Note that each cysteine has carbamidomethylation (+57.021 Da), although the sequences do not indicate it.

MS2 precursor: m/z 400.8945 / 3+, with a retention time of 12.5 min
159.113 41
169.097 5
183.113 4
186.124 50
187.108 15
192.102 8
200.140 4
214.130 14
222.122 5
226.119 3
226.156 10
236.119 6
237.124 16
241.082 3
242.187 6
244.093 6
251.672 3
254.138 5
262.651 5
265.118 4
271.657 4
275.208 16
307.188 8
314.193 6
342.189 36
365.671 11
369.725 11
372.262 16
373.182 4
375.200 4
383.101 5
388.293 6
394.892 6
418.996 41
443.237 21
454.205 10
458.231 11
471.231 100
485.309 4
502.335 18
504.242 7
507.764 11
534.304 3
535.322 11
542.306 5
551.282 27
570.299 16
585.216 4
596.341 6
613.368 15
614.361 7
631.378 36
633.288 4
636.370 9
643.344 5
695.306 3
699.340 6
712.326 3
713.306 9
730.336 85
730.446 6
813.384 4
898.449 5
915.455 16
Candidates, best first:
1. RGQEVENLKK | confident
Modifications: none | Molecular formula: C50H89N17O17 | Calculated monoisotopic mass: 1199.6622 Da | Precursor error: -0.5 ppm | Matched intensity: 40% | Bonds covered: 7 of 9 | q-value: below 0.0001 | Species: Aquifex aeolicus | Precursor neutral mass: 1199.662 Da | Residues the ladder does not order: R1-G2
Fragment annotation: {"214.13": "b2", "236.12": "b4^2", "251.67": "y4^2", "275.21": "y2", "307.19": "y5-18^2", "314.19": "a3", "342.19": "b3", "388.29": "y3", "394.89": "precursor-18^3", "443.24": "a4", "454.21": "b4-17", "471.23": "b4", "485.31": "y4-17", "502.34": "y4", "542.31": "a5", "570.30": "b5", "613.37": "y5-18", "631.38": "y5", "699.34": "b6", "730.45": "y6", "813.38": "b7"}
Probable second peptide in the scan: VSVGKPEENNK, charge 3, m/z 400.88; its peaks: b2 187.11, y3 375.20, y4 504.24, y5 633.29, y6 730.34, y8 915.46

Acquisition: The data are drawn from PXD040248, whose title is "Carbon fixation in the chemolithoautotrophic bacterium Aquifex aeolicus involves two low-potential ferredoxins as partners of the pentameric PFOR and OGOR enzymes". Origin (species): Aquifex aeolicus. Enzymatic digestion was performed using trypsin. MS/MS on Q Exactive, fragmentation by HCD.